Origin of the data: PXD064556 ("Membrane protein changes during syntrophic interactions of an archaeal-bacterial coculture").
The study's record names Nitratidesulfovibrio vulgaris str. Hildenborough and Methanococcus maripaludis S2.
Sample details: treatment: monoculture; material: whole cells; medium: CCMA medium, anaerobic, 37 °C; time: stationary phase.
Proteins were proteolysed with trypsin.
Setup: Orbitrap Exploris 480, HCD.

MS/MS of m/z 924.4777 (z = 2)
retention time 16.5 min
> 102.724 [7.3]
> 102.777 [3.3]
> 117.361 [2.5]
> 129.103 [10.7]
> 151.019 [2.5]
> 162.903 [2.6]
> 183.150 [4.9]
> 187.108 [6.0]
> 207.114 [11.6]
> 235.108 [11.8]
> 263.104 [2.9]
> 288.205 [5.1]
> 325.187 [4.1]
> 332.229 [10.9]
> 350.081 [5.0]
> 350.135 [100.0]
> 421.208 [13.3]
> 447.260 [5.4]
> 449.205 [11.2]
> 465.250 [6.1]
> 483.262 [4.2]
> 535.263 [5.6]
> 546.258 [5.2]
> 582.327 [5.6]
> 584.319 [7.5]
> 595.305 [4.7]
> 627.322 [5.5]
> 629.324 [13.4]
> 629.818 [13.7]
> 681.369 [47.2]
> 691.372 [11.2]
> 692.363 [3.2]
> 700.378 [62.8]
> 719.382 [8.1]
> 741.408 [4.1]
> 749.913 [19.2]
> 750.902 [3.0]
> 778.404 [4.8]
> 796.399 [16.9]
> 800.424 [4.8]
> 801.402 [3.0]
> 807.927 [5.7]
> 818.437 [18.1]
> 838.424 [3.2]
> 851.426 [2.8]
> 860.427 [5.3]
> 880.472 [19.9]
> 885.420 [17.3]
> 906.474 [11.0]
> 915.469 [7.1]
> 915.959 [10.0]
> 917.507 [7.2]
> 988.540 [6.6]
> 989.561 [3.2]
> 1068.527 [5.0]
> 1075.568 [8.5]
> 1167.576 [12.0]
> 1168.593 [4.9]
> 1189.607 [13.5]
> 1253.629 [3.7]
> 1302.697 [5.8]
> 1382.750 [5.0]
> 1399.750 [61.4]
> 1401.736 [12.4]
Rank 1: SFDVPINSAVHPHDGKK, probability 99%
Modifications: none; Elemental formula: C82H126N24O25; Matched intensity: 71%; Backbone bonds with an ion: 14 of 16; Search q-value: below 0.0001; Protein's organism: Methanococcus maripaludis; Precursor neutral mass: 1846.941 Da; Stretches of unproven order: S1-F2, G15-K16
Peak identities: y3 = 332.229 | y4 = 447.260 | y5 = 584.319 | y6 = 681.369 | y7 = 818.437 | y8 = 917.507 | y9 = 988.540 | y10 = 1075.568 | y11 = 1189.607 | y11^2+ = 595.305 | y12 = 1302.697 | y13 = 1399.750 | y13^2+ = 700.378 | y14^2+ = 749.913 | b2 = 235.108 | b3 = 350.135 | b4 = 449.205 | b5 = 546.258 | b8 = 860.427 | b11 = 1167.576 | b16^2+ = 851.426 | y1-H2O = 129.103 | y7-H2O = 800.424 | y7-NH3 = 801.402 | y13-H2O^2+ = 691.372 | y14-NH3^2+ = 741.408 | a2 = 207.114 | a4 = 421.208 | p-H2O^2+ = 915.469 | p-NH3^2+ = 915.959 | internal FD = 263.104 | internal PIN = 325.187 | internal PHDGK = 535.263 | internal PINSAV = 582.327